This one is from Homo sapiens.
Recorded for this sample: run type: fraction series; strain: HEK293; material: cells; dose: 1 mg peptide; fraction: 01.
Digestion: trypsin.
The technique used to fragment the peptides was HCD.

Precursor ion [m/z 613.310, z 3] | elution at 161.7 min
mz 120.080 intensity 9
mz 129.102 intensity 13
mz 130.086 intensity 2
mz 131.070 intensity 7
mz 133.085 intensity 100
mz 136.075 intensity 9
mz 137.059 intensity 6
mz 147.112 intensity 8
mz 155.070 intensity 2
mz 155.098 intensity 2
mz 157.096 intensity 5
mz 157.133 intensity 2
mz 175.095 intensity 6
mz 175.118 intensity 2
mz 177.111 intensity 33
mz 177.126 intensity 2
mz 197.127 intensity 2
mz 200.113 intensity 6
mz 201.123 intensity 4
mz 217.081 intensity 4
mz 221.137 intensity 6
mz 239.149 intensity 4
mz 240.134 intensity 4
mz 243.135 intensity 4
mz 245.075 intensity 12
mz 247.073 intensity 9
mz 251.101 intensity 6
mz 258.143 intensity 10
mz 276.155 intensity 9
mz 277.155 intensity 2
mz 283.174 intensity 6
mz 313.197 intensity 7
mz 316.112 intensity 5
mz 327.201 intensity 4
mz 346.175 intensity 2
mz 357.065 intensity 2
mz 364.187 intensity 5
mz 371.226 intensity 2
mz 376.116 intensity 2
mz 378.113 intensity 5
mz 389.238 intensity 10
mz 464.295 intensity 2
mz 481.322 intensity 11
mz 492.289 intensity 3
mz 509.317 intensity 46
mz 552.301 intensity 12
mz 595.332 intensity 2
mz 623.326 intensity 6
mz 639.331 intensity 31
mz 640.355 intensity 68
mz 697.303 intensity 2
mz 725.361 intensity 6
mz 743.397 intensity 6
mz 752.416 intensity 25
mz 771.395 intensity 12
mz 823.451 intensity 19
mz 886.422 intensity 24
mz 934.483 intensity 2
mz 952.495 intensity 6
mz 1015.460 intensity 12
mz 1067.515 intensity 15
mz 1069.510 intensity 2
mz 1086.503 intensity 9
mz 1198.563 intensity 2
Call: [Carbamyl]-RLPVMMDEALSYLEK
P(correct): 99%
Formula: C80H132N20O25S2 | Intensity explained: 67% | Bonds covered: 13 of 14 | Protein: Dolichyl-phosphate beta-glucosyltransferase (ALG5, Q9Y673) | Species: Homo sapiens | Residues the ladder does not order: P3-V4
Peak labels: y1 at 147.112, y2 at 276.155, y3 at 389.238, y4 at 552.301, y5 at 639.331, y6 at 752.416, y7 at 823.451, y8 at 952.495, y9 at 1067.515, y10 at 1198.563, b1 at 200.113, b2 at 313.197, b4 at 509.317, b5 at 640.355, b6 at 771.395, b7 at 886.422, b8 at 1015.460, b9 at 1086.503, y1-H2O at 129.102, y1-NH3 at 130.086, y2-H2O at 258.143, y3-H2O at 371.226, y8-H2O at 934.483, b4-NH3 at 492.289, b5-NH3 at 623.326, a4 at 481.322, a6 at 743.397, int. PV at 197.127, int. LS at 201.123, int. DE-CO at 217.081, int. LE at 243.135, int. DE at 245.075, int. MD at 247.073, int. SY at 251.101, int. YL at 277.155, int. DEA at 316.112, int. LSY-H2O at 346.175, int. LSY at 364.187, int. MDE at 376.116, int. MMD at 378.113, imm. Y at 136.075